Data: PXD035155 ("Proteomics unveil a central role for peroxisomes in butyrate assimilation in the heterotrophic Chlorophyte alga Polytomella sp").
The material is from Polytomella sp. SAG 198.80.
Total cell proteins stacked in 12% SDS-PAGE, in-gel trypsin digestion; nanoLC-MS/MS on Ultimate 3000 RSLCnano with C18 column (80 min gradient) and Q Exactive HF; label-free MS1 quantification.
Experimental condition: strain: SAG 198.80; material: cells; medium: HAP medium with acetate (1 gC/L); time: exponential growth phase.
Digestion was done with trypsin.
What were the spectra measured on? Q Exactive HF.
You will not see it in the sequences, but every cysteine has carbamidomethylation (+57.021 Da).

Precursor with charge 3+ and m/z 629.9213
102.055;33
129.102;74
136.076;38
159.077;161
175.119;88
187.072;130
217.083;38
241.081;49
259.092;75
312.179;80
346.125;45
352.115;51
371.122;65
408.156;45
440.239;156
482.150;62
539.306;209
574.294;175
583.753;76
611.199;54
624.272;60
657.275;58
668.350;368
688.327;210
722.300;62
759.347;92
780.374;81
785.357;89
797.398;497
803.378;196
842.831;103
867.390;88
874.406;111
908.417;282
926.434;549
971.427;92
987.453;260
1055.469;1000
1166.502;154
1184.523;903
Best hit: DAEGDSEEEEEEVQHR (prob. 0.99)
Modified residues: none | Monoisotopic mass: 1886.7402 Da | Error: +1.0 ppm | Bonds covered: 10 of 15 | Protein: Uncharacterized protein (PPAR00522_LOCUS5782, A0A7S0UQT8) | Location: 26-41 | Measured neutral mass: 1886.742 Da
Ions assigned: 175.119 [y1], 312.179 [y2], 440.239 [y3], 539.306 [y4], 668.350 [y5], 797.398 [y6], 926.434 [y7], 1055.469 [y8], 1184.523 [y9], 187.072 [b2], 908.417 [y7-H2O], 1166.502 [y9-H2O], 583.753 [y9-H2O++], 842.831 [y14-NH3++], 159.077 [a2], 217.083 [internal-SE], 241.081 [internal-EE-H2O], 259.092 [internal-EE], 346.125 [internal-SEE], 102.055 [imm. E]